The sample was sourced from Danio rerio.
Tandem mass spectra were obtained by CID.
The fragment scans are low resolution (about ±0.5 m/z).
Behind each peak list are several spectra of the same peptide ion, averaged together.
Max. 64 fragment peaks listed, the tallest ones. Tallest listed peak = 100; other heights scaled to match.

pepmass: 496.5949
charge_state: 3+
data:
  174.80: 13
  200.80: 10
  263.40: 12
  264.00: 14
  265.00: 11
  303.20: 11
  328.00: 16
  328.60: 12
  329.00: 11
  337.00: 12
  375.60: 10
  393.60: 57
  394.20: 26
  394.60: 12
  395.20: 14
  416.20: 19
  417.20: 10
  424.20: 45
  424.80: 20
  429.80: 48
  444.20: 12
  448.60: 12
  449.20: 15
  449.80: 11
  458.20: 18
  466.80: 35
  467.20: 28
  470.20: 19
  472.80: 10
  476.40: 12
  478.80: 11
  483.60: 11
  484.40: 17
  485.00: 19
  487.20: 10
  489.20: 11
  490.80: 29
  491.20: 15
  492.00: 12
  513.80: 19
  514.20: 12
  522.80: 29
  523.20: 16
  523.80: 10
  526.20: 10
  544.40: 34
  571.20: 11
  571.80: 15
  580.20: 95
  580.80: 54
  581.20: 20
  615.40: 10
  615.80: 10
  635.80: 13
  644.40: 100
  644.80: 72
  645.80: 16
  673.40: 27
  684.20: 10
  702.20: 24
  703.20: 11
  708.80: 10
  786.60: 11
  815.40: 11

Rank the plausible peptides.
AEKDEEIEQIKR
Probability: 0.99

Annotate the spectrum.
y_2 at 303.20; y_6^2 at 393.60; y_3 at 416.20; b_4 at 444.20; y_7^2 at 458.20; b_8^2 at 472.80; p-H2O^3 at 490.80; y_8^2 at 522.80; y_4 at 544.40; y_9^2 at 580.20; y_10^2 at 644.40; y_5 at 673.40; b_6 at 702.20; b_6 M+1 at 703.20; y_11^2 at 708.80; b_7 at 815.40

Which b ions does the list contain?
b4, b6, b7 and b8.

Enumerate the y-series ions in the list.
y2, y3, y4, y5, y6, y7, y8, y9, y10 and y11.

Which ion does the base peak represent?
Assignment for m/z 644.40: y_10^2, i.e. the last 10 residues (KDEEIEQIKR), charge 2+.

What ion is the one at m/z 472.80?
The signal at m/z 472.80 corresponds to b_8^2, namely the first 8 residues (AEKDEEIE), charge 2+.